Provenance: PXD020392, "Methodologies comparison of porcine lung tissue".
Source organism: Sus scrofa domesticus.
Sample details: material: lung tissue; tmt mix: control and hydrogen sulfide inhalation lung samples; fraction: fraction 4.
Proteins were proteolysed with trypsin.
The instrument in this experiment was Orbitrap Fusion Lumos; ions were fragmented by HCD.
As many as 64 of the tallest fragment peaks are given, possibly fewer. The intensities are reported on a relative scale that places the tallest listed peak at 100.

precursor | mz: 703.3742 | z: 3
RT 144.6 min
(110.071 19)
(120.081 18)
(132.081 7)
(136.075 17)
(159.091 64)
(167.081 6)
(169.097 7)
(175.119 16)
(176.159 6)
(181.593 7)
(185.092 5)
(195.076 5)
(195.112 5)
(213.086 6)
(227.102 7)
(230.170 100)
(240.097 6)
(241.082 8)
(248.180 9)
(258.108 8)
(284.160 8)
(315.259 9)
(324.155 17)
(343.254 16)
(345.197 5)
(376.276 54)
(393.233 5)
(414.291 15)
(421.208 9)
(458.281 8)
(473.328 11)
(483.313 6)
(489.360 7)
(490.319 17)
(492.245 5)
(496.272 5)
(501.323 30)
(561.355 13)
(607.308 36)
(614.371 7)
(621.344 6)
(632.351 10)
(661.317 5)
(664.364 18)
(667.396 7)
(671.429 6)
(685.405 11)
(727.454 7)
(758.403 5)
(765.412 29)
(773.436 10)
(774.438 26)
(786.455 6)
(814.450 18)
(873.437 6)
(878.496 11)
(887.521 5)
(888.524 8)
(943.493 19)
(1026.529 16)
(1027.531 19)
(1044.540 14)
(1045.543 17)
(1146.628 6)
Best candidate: (tmt)-LASPSEETWITCANK(tmt)
Match probability: 0.99
Molecular formula: C87[13C]8H152N20[15N]2O29S; Bonds covered: 13 of 14; Observed mass: 2107.101 Da; Order taken from the database: P4-S5
Fragment ions: immonium W (159.091), int(SP-H2O) (167.081), int(SP) (185.092), cleaved tag (230.170), a1 (315.259), b1 (343.254), y1 (376.276), b2 (414.291), a3 (473.328), b3-H2O (483.313), y2 (490.319), b3 (501.323), y3 (561.355), y4 (664.364), b5-H2O (667.396), b5 (685.405), y5 (765.412), a6 (786.455), b6 (814.450), y6 (878.496), b7 (943.493), b8-H2O (1026.529), b8-H2O isotope (1027.531), b8 (1044.540), b8 isotope (1045.543)